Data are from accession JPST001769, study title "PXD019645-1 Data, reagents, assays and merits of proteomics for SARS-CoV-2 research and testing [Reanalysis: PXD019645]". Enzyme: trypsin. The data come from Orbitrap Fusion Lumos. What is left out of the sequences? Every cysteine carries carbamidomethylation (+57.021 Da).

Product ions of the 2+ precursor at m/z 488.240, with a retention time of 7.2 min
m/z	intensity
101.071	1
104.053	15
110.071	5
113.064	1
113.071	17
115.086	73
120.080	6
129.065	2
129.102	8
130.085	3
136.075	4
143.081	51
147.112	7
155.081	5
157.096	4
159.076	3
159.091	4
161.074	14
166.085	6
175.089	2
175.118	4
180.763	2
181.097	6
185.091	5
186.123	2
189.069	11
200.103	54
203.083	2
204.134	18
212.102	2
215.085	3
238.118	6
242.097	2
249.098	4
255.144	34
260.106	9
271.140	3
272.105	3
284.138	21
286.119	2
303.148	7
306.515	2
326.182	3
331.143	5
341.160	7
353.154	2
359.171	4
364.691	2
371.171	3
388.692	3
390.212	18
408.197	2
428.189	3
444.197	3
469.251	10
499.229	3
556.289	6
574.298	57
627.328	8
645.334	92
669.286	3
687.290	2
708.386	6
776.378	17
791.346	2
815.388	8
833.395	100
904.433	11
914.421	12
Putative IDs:
#1 AAGMASPWGK | 99%
Formula: C43H66N12O12S
Explained intensity: 80%
Backbone bonds with an ion: 8 of 9
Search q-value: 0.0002
Neutral mass: 974.465 Da
Fragment assignments: 101.071 internal AG-CO; 104.053 immonium M; 115.086 a2; 129.065 internal AG; 129.102 y1-H2O; 130.085 y1-NH3; 143.081 b2; 147.112 y1; 157.096 internal SP-CO; 159.076 internal AS; 159.091 immonium W; 161.074 internal GM-CO; 175.089 internal MA-CO; 185.091 internal SP; 186.123 y2-H2O; 189.069 internal GM; 200.103 b3; 203.083 internal MA; 204.134 y2; 260.106 internal AGM; 284.138 internal PW; 303.148 a4; 331.143 b4; 341.160 internal PWG; 371.171 internal SPW; 388.692 y7²⁺; 390.212 y3; 408.197 y8-H2O²⁺; 428.189 internal SPWG; 556.289 y5-H2O; 574.298 y5; 627.328 y6-H2O; 645.334 y6; 776.378 y7; 815.388 y8-H2O; 833.395 y8; 904.433 y9